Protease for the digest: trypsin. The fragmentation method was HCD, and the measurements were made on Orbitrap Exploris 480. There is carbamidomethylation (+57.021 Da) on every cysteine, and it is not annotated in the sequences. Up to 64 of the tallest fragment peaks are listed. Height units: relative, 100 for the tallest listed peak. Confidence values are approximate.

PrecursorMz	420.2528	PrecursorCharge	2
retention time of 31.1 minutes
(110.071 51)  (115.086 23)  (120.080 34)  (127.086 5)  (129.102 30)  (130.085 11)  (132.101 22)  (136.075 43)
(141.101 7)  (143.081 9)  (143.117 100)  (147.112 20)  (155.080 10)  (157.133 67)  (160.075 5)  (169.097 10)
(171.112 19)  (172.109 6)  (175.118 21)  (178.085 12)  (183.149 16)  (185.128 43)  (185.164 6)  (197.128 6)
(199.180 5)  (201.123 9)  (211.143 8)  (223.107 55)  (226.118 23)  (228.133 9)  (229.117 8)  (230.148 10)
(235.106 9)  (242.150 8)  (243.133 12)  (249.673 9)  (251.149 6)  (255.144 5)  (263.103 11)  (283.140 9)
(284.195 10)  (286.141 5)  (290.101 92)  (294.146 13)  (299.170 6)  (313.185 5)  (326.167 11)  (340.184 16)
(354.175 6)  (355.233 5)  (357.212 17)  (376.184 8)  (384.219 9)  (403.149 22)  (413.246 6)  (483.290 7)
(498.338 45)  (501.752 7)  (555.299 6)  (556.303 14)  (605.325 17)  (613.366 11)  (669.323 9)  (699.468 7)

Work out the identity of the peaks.
132.101 (y(1)+ +L) | 357.212 (y(3)+ +PQ) | 556.303 (y(6)+ +AAG) | 185.128 (b(2)+ +AL) | 284.195 (b(3)+ +V) | 355.233 (b(4)+ +A) | 483.290 (b(6)+ +AG) | 242.150 (y(2)-H2O+) | 243.133 (y(2)-NH3+) | 340.184 (y(3)-NH3+) | 157.133 (a(2)+)

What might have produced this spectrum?
ALVAAGPQL
Match confidence: 0.95

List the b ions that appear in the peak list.
b2, b3, b4 and b6.

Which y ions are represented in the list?
y1, y3 and y6.